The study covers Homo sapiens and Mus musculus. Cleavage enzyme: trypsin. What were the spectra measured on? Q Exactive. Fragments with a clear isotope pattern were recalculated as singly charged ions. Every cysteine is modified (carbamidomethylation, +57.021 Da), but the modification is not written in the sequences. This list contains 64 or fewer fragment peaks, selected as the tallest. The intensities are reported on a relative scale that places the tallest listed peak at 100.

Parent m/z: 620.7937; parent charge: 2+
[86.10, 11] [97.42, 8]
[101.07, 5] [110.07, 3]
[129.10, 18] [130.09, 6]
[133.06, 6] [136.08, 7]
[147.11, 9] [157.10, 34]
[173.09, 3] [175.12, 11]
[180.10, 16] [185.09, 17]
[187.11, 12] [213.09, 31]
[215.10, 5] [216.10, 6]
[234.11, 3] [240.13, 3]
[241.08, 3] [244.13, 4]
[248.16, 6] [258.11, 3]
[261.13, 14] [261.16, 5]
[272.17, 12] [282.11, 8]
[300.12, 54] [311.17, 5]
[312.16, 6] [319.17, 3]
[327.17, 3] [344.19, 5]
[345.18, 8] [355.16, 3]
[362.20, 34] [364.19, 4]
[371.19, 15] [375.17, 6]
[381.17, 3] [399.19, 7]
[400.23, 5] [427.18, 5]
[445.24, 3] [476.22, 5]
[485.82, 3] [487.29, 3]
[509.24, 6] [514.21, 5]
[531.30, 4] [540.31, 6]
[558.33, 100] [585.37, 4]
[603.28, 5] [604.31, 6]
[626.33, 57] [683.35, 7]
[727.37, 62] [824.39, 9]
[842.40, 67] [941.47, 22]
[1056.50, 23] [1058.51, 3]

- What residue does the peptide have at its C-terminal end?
  R (arginine).

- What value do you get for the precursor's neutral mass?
  Take the m/z, subtract 1.00728, multiply what remains by 2, and you get 1239.573 Da.

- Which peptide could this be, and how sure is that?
  SPDVDTPEQPR (99%)

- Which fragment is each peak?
  101.07 (imm(Q)); 157.10 (a2); 175.12 (y1); 185.09 (b2); 187.11 (internal DV-28); 213.09 (internal PD); 215.10 (internal DV); 258.11 (internal EQ); 272.17 (y2); 282.11 (b3-18); 300.12 (b3); 312.16 (internal PDV); 355.16 (internal PEQ); 364.19 (y6(2+)); 371.19 (a4); 381.17 (b4-18); 399.19 (b4); 400.23 (y3); 427.18 (internal PDVD); 514.21 (b5); 626.33 (y5); 727.37 (y6); 824.39 (y7-18); 842.40 (y7); 941.47 (y8); 1056.50 (y9)

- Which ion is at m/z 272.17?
  For m/z 272.17, the assignment is y2: the last 2 residues (PR), charge 1+.

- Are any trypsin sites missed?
  None were missed.